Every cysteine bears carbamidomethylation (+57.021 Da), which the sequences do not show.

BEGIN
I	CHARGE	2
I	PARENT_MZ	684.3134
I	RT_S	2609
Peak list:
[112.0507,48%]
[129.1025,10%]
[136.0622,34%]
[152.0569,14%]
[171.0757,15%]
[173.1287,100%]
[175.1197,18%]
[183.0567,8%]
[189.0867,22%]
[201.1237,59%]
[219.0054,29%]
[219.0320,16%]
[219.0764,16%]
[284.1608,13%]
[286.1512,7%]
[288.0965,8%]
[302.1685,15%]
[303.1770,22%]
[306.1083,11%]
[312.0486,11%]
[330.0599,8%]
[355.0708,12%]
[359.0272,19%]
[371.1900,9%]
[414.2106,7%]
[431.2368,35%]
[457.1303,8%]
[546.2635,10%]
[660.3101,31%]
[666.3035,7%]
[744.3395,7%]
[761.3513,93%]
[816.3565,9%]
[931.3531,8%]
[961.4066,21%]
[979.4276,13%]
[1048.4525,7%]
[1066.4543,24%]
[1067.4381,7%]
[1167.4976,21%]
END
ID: SLTSW(diox)TNDQGAR
Reliability: 0.90
Alternative assignments: nothing close
Chemical formula: C55H86N18O23
Calculated mass: 1366.6113 Da
Explained intensity: 68%
Backbone bonds with an ion: 9 of 11
Protein match: Zinc finger CCCH-type antiviral protein 1 (ZC3HAV1, Q7Z2W4)
Protein positions: 361-372
Observed mass: 1366.612 Da
Ion assignments:
m/z 171.08: TS-H2O internal
m/z 173.13: a2
m/z 175.12: y1
m/z 189.09: TS internal
m/z 201.12: b2
m/z 284.16: b3-H2O
m/z 286.15: y3-NH3
m/z 288.10: SW(diox)-H2O internal
m/z 302.17: b3
m/z 303.18: y3
m/z 306.11: SW(diox) internal
m/z 371.19: b4-H2O
m/z 414.21: y4-NH3
m/z 431.24: y4
m/z 546.26: y5
m/z 660.31: y6
m/z 744.34: y7-NH3
m/z 761.35: y7
m/z 961.41: y8-H2O
m/z 979.43: y8
m/z 1048.45: y9-H2O
m/z 1066.45: y9
m/z 1167.50: y10

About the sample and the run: The sample was prepared from Homo sapiens. Sample details: material: induced regulatory CD4+ T cells; treatment: UV crosslinking; extract: oligo-dT RNA interactome capture eluate, RNase treated. Proteolysis was carried out with trypsin. Mass spectrometer: Q Exactive HF. Fragmentation method: HCD.